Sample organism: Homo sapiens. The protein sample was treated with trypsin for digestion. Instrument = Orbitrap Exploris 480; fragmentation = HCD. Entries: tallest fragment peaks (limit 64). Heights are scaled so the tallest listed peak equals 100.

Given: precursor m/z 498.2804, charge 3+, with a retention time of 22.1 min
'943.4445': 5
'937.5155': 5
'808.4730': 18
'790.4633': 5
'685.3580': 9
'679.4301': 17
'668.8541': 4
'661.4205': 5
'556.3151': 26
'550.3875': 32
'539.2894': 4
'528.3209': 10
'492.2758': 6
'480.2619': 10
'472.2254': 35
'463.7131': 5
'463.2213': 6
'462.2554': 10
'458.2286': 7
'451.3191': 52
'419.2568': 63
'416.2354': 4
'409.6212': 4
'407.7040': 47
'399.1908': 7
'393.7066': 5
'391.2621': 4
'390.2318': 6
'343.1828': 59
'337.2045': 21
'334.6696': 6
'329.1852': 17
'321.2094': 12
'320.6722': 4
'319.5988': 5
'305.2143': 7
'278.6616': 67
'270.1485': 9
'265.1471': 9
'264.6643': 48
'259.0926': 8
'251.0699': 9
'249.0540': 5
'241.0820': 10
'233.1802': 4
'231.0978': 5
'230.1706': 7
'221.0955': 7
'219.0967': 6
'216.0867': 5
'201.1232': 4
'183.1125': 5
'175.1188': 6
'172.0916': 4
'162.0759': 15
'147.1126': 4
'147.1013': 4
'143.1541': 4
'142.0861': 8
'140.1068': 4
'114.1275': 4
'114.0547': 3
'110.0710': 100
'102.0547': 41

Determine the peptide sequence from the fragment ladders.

The 3+ precursor at m/z 498.2804 corresponds to a neutral mass of 1491.819 Da.

The y series goes from the C-terminus, and its starting value is water plus a proton (19.018):
y1 451.3191: +432.3013 = K(+304.21)
y2 550.3875: +99.0684 = V
y3 679.4301: +129.0426 = E
y4 808.4730: +129.0429 = E
y5 937.5155: +129.0425 = E
Beyond the last y ion, up to the whole peptide (MH+): 555.31 = a gap that fits H + N, after taking off the terminal +304.21 (order open)

The b-ion series, read from the N-terminus, with a start of 1.007 (one proton):
b1 419.2568: +418.2495 = N with the terminal +304.21
b2 556.3151: +137.0583 = H
b3 685.3580: +129.0429 = E
b5 943.4445: +258.0865 = a mass that would fit E + E
Step from the final b ion to the whole peptide (MH+ - H2O): 531.37 = a gap that fits K(+304.21) + V (order open)

The matching peptide is (+304.21)-NHEEEVK(+304.21); 1491.818 Da is its calculated mass.

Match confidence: 0.99
Fragment matches: 110.0710 imm(H), 278.6616 b(2)^2, 419.2568 b(1), 343.1828 b(3)^2, 451.3191 y(1), 407.7040 b(4)^2, 102.0547 imm(E), 472.2254 b(5)^2, 550.3875 y(2), 556.3151 b(2), 808.4730 y(4), 679.4301 y(3), 528.3209 a(2), 241.0820 int. EE-18, 685.3580 b(3), 270.1485 b(2)-17^2, 259.0926 int. EE, 305.2143 whole tag, 399.1908 b(4)-17^2, 334.6696 b(3)-17^2, 492.2758 prec-18^3, 463.2213 b(5)-18^2, 937.5155 y(5), 231.0978 int. EE-28, 790.4633 y(4)-18, 943.4445 b(5), 661.4205 y(3)-18, 463.7131 b(5)-17^2, 539.2894 b(2)-17, 391.2621 a(1)